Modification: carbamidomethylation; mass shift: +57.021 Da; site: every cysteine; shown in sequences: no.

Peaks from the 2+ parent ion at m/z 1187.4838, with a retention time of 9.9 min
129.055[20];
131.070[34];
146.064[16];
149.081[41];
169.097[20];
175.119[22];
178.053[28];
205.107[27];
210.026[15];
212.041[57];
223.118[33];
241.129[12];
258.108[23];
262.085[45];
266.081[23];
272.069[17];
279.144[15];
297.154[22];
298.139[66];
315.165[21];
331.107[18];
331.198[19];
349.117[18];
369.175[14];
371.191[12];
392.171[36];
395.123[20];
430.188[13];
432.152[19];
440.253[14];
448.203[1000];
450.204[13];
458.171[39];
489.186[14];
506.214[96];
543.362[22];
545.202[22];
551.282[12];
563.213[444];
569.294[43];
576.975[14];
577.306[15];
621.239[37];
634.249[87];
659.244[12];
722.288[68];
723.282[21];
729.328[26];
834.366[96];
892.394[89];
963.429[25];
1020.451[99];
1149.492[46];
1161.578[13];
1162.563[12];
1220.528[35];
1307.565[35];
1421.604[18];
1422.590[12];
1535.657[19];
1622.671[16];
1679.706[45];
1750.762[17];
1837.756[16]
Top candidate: TCSTSSAGSNNSAEGAGLTDNGCR, high, 99%
Mods: only the fixed ones
Chemical formula: C87H144N32O42S2
Mass error: -1.1 ppm
Backbone bonds with an ion: 18 of 23
Taxon: Mus musculus
Observed mass: 2372.953 Da
Order taken from the database: T1-C2, T4-S5, S6-A7, G17-L18, G22-C23
Fragment annotation:
mz,ion
1020.451,y10
506.214,y4
892.394,y8
722.288,y6
1149.492,y11
1679.706,y17
262.085,b2
621.239,y5
392.171,y3
1220.528,y12
1307.565,y13
963.429,y9
258.108,internal AEG
175.119,y1
432.152,b4-H2O
1535.657,y15
1421.604,y14
331.107,b3-H2O
349.117,b3
1837.756,y19
1622.671,y16
489.186,y4-NH3

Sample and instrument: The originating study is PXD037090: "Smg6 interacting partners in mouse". Species sampled: Mus musculus. The study asks how the NMD endonuclease SMG6 acts in male germ cells and whether it links to the chromatoid body and the piRNA pathway. Testis lysates from adult mice were immunoprecipitated with anti-SMG6, anti-SMG7 or rabbit IgG control, and the bound proteins were identified by mass spectrometry. Sample conditions: material: testis lysate; treatment: immunoprecipitation with anti-SMG6. The sample was digested using trypsin. Fragmentation by HCD; spectra measured on LTQ Orbitrap Elite.